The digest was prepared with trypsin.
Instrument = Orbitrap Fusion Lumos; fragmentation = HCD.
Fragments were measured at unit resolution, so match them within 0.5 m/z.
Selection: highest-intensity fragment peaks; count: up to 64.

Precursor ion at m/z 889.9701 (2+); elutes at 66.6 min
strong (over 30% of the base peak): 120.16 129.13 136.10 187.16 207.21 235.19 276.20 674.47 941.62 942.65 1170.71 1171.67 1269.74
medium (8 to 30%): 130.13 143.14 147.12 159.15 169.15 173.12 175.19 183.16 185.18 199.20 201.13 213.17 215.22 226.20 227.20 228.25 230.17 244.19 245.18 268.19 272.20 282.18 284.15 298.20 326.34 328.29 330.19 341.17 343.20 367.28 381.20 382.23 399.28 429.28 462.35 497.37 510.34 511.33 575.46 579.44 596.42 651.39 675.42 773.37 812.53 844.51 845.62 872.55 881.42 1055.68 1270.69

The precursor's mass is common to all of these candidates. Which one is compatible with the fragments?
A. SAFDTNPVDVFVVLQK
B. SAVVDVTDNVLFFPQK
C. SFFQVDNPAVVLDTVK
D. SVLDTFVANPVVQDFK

Option C.

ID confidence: near certain
Peak labels:
F immonium: 120.16
y(9)+: 941.62
y(11)+: 1170.71
b(2)+: 235.19
y(1)-H2O+: 129.13
y(11)+ iso1: 1171.67
a(2)+: 207.21
y(9)+ iso1: 942.65
y(6)+: 674.47
y(12)+: 1269.74
y(5)+: 575.46
b(3)+: 382.23
b(4)+: 510.34
y(4)+: 462.35
y(1)+: 147.12
y(10)+: 1055.68
y(2)-H2O+: 228.25
y(8)+: 844.51
y(6)+ iso1: 675.42
y(12)+ iso1: 1270.69
y(8)+ iso1: 845.62